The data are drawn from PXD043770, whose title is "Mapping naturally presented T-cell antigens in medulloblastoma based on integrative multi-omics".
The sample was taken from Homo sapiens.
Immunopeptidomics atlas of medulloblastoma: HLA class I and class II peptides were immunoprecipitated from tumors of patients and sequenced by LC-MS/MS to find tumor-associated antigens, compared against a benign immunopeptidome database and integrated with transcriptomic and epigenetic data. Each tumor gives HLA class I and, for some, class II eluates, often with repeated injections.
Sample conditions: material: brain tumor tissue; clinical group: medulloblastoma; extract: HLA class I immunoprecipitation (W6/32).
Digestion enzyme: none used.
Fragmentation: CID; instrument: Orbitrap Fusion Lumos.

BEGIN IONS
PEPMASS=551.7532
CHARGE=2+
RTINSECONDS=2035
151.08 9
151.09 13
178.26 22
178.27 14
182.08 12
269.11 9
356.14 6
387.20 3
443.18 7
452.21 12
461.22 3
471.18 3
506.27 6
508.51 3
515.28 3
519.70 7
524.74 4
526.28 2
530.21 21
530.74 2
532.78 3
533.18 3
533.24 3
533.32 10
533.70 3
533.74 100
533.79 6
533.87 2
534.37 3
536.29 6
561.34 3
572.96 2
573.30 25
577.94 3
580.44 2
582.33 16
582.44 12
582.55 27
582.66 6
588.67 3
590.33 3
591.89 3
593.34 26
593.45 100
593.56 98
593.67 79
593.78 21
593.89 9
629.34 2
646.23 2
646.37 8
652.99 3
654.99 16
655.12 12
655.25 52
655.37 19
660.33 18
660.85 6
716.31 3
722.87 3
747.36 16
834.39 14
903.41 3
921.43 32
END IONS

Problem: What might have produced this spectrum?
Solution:
- (+42.01)-STRSVSSSSY [very high]

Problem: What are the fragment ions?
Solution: y1 at 182.08 | y2 at 269.11 | y3 at 356.14 | b3 at 387.20 | y4 at 443.18 | b9-H2O^2 at 452.21 | b9^2 at 461.22 | y5 at 530.21 | b5 at 573.30 | b6 at 660.33 | y7 at 716.31 | b7 at 747.36 | b8 at 834.39 | b9-H2O at 903.41 | b9 at 921.43

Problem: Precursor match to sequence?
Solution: The expected m/z is 551.7542, making the error -1.8 ppm.

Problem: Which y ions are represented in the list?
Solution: y1, y2, y3, y4, y5 and y7.

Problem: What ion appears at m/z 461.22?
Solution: The identity of the m/z 461.22 peak is b9^2: the first 9 residues (STRSVSSSS), charge 2+.

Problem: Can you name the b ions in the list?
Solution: b3, b5, b6, b7, b8 and b9.